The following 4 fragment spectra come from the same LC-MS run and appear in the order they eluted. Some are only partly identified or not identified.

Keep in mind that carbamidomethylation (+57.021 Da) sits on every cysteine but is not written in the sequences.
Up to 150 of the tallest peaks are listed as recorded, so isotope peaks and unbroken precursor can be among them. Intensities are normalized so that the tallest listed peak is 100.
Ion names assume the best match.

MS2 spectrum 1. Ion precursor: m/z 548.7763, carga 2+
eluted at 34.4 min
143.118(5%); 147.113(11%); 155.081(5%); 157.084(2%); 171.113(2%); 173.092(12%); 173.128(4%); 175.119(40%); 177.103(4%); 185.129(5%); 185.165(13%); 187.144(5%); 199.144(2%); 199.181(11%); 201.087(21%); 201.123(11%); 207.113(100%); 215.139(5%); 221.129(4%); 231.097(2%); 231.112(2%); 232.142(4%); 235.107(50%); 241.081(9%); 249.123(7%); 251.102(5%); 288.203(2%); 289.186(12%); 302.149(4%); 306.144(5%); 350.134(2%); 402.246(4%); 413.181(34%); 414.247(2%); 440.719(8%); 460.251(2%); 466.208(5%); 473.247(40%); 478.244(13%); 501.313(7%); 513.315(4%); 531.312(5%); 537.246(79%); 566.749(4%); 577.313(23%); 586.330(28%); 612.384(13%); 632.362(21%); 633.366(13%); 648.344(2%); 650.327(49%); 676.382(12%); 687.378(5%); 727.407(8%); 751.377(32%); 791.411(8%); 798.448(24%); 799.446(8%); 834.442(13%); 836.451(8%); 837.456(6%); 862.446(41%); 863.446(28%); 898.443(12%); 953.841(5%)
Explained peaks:
y1	175.119
a2	207.113
y2	232.142
b2	235.107
b3	306.144
YAD internal	350.134
y4-CH4SO	414.247
y4	478.244
y5-CH4SO	513.315
y5	577.313
y6-CH4SO	612.384
y6	676.382
y7-CH4SO	727.407
y7	791.411
y8-CH4SO	798.448
y8-CH4SO M+1	799.446
y8	862.446
y8 M+1	863.446
Putative IDs:
1. AYADVVM[Oxidation]VGR: very strong, 99%

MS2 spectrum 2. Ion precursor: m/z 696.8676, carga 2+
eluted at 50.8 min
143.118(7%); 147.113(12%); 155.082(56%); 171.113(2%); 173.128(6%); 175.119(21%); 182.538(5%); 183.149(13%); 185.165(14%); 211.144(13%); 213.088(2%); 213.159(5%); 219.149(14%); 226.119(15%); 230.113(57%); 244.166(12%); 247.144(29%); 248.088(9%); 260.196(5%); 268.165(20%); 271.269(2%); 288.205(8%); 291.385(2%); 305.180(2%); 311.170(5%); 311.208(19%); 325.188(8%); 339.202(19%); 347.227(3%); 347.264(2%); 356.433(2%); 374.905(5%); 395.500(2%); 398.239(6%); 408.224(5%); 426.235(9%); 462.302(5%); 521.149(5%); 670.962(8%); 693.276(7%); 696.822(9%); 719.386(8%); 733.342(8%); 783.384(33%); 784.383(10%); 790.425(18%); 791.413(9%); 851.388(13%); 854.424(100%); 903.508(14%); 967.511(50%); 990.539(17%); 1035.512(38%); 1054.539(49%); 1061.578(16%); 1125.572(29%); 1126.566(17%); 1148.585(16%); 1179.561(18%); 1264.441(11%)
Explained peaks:
GL-CO internal	143.118
b2	155.082
GL internal	171.113
y1	175.119
PI-CO internal	183.149
PI internal	211.144
b3	268.165
a4	311.208
b4	339.202
a5	398.239
b5-H2O	408.224
b5	426.235
y6-CH4SO	719.386
y6	783.384
y6 M+1	784.383
y7-CH4SO	790.425
y7	854.424
y8-CH4SO	903.508
y8	967.511
y9-CH4SO	990.539
y9	1054.539
y10-CH4SO	1061.578
y10	1125.572
y10 M+1	1126.566
Putative IDs:
1. GPIASIAYQGLM[Oxidation]R: very strong, 99%

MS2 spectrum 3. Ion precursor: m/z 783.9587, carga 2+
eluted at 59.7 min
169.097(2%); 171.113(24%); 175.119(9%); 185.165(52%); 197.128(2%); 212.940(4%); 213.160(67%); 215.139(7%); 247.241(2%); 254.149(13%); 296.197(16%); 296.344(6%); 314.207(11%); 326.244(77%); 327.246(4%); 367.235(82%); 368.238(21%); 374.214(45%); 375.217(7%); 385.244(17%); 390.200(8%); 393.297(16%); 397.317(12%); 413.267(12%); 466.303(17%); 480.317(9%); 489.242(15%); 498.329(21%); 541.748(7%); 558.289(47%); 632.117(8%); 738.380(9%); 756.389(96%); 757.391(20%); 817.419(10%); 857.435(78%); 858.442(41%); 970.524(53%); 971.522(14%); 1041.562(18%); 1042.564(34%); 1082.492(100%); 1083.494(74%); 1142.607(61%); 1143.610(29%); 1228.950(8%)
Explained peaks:
PA internal	169.097
a2	185.165
IT-H2O internal	197.128
b2	213.160
IT internal	215.139
LVT-H2O internal	296.197
LVT internal	314.207
b3	326.244
b3 M+1	327.246
LVTA internal	385.244
y4	390.200
y6	558.289
y8-H2O	738.380
y8	756.389
y8 M+1	757.391
y9	857.435
y9 M+1	858.442
y10	970.524
y10 M+1	971.522
y11	1041.562
y12	1142.607
y12 M+1	1143.610
Putative IDs:
1. LVLVTAITPTPAGEGK: very strong, 99%

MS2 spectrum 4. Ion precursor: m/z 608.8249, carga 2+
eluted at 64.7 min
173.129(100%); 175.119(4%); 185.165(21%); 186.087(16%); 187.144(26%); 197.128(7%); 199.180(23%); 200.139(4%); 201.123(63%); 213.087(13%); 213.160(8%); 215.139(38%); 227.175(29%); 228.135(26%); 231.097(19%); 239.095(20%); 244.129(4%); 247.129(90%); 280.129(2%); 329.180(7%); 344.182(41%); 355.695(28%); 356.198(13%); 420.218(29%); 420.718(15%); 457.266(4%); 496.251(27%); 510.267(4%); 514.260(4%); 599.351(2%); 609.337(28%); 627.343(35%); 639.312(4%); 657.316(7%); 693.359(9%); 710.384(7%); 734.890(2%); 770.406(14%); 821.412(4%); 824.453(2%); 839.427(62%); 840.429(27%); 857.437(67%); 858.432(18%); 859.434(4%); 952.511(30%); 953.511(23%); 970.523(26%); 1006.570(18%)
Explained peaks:
a2	173.129
GQ internal	186.087
IT-CO internal	187.144
IT-H2O internal	197.128
LI-CO internal	199.180
b2	201.123
TE-H2O internal	213.087
IT internal	215.139
LI internal	227.175
VGA internal	228.135
TE internal	231.097
y2	247.129
b4	329.180
ITE internal	344.182
ITEL internal	457.266
b6-H2O	496.251
b6	514.260
a7	599.351
b7	627.343
b8-H2O	710.384
b9-H2O	839.427
b9-H2O M+1	840.429
b9	857.437
b10-H2O	952.511
b10-H2O M+1	953.511
b10	970.523
Putative IDs:
1. TVGAGQITELID: moderate, 80%
2. TVGAGQITELLD: very weak, 20%
I/L variants: identical fragment masses.

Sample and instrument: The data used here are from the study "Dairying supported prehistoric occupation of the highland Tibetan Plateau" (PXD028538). Experimental condition: extract: SP3 protein extraction, tryptic peptides. Digested with trypsin. Instrument | Q Exactive.